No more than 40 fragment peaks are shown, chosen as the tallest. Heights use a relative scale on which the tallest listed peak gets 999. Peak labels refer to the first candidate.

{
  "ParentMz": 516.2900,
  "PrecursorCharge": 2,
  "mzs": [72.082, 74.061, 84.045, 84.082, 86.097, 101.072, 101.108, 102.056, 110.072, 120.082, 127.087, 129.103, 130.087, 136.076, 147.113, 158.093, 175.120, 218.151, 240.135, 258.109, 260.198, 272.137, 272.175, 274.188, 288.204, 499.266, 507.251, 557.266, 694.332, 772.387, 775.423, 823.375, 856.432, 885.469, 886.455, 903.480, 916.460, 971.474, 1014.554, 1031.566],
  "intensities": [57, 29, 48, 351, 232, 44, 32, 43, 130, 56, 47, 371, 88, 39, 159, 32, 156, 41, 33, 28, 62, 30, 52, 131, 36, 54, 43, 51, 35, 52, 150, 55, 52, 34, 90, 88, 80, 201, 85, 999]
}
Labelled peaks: 147.11: y1 +K, 260.20: y2 +L, 775.42: y7, 903.48: y8 +Q, 772.39: b7, 885.47: b8 +L, 129.10: y1-18, 130.09: y1-17, 886.46: y8-17, 240.14: b2-17, 101.11: a1, 74.06: imm T, 84.05: imm E-18, 84.08: imm K-17, 86.10: imm L/I, 101.07: imm Q, 102.06: imm E
Peptide call: KQGDELTLK - low, 50%; else KQGDELTIK - low, 50%
The sequence fits with Ile and with Leu.
Measured neutral mass: 1030.565 Da

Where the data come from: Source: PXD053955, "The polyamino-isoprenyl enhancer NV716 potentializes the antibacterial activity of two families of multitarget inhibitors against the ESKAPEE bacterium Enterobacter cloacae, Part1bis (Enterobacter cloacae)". Species sampled: Enterobacter cloacae. The sample: strain: ATCC 23355; material: cell lysate; extract: streptavidin enrichment of click-labelled proteins. The protease here was trypsin. The mass spectrometer was Q Exactive Plus. Fragments with a clear isotope pattern were recalculated as singly charged ions.